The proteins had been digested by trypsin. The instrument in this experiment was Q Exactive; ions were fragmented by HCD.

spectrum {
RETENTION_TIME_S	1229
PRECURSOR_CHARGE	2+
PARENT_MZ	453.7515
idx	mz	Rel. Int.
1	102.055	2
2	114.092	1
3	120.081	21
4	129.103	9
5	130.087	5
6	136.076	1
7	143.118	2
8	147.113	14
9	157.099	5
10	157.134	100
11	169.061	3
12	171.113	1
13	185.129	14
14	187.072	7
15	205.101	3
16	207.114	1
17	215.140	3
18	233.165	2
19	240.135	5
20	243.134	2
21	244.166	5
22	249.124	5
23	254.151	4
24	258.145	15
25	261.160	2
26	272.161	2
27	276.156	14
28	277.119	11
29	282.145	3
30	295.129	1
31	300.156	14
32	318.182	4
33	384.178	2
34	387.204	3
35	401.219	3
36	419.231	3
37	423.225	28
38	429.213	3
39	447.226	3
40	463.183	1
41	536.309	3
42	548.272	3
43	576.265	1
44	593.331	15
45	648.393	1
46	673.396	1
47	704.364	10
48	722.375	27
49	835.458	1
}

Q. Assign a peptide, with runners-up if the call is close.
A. AIEGIFEK
P(correct): 0.99
Alternative assignments: none

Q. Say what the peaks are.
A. 147.11 [y1]; 276.16 [y2]; 423.23 [y3]; 536.31 [y4]; 593.33 [y5]; 722.38 [y6]; 835.46 [y7]; 185.13 [b2]; 129.10 [y1-H2O]; 130.09 [y1-NH3]; 258.15 [y2-H2O]; 704.36 [y6-H2O]; 157.13 [a2]; 143.12 [internal GI-CO]; 169.06 [internal EG-H2O]; 171.11 [internal GI]; 187.07 [internal EG]; 215.14 [internal IE-CO]; 233.17 [internal IF-CO]; 243.13 [internal IE]; 249.12 [internal FE-CO]; 261.16 [internal IF]; 277.12 [internal FE]; 282.15 [internal IEG-H2O]; 300.16 [internal IEG]; 318.18 [internal GIF]; 447.23 [internal EGIF]; 102.06 [immonium E]; 120.08 [immonium F]

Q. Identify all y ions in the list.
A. y1, y2, y3, y4, y5, y6 and y7.

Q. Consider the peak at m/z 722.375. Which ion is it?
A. At m/z 722.375 the ion is y6, which denotes the last 6 residues (EGIFEK), charge 1+.